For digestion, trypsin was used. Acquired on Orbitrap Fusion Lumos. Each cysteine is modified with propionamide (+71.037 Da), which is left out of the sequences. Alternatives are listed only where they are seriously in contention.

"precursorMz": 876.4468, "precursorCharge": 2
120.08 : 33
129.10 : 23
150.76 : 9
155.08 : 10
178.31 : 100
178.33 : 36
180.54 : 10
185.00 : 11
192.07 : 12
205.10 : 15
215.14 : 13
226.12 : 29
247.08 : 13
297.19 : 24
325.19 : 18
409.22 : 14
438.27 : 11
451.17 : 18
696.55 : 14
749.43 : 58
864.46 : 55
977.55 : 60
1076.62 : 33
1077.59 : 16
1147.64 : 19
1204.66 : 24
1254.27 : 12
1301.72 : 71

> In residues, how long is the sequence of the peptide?
Peptide length = 16 residues.

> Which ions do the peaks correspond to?
409.22 → y3+
749.43 → y6+
864.46 → y7+
977.55 → y8+
1076.62 → y9+
1147.64 → y10+
1204.66 → y11+
1301.72 → y12+
205.10 → b2+
451.17 → b4+
155.08 → internal-PG
226.12 → internal-PGA
247.08 → internal-MD
325.19 → internal-PGAV
438.27 → internal-PGAVL
120.08 → imm(F)

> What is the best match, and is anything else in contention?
{"FGMDPGAVLDNIIYAR": "99%"}

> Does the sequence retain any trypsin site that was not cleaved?
It has none.